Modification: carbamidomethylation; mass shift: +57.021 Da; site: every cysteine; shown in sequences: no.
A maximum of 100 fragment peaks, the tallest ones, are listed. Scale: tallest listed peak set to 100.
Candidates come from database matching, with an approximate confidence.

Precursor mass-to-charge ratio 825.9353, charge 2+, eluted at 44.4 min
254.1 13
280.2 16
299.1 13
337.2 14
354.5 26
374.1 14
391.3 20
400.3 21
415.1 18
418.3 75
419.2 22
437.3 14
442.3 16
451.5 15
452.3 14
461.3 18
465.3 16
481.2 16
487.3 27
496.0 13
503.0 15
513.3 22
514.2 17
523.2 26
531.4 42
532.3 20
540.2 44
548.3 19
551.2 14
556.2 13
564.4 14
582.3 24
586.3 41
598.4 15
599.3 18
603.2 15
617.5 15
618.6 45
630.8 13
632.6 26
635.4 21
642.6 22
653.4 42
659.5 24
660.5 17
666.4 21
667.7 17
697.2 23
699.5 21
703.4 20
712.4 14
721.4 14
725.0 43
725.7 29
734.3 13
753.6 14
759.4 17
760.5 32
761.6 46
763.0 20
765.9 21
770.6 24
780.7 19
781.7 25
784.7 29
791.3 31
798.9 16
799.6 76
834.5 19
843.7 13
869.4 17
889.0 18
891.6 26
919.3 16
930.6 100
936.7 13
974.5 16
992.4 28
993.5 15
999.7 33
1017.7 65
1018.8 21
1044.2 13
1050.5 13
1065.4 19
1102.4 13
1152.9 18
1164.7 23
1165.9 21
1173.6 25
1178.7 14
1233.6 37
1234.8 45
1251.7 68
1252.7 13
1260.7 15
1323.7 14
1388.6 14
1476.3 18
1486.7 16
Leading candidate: LASQSM(ox)SIGTQIGTLK (confidence 90%)
Elemental formula: C69H123N19O25S; Mass error: -5.9 ppm; Bonds covered: 9 of 15; Precursor neutral mass: 1649.856 Da; Cleavage: one end was not made by the enzyme
Assigned peaks: 254.1 is b3-18, 400.3 is b4, 418.3 is y4, 419.2 is y4+i, 487.3 is b5, 513.3 is y5-18, 531.4 is y5, 532.3 is y5+i, 659.5 is y6, 703.4 is b7-18, 721.4 is b7, 760.5 is y7, 834.5 is b8, 891.6 is b9, 930.6 is y9, 974.5 is b10-18, 1017.7 is y10, 1018.8 is y10+i, 1164.7 is y11, 1233.6 is b12, 1251.7 is y12, 1252.7 is y12+i, 1486.7 is b15-18

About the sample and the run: Sample source (organism): Sus scrofa domesticus. Experimental condition: strain: Pietrain; material: epididymal spermatozoa; health: mature fertile; fraction: gel band 19; extract: SDS extraction, SDS-PAGE in-gel tryptic digest. Proteins were digested with trypsin. Instrument = LTQ Orbitrap Velos; fragmentation = CID. Fragment m/z values are accurate only to about 0.5.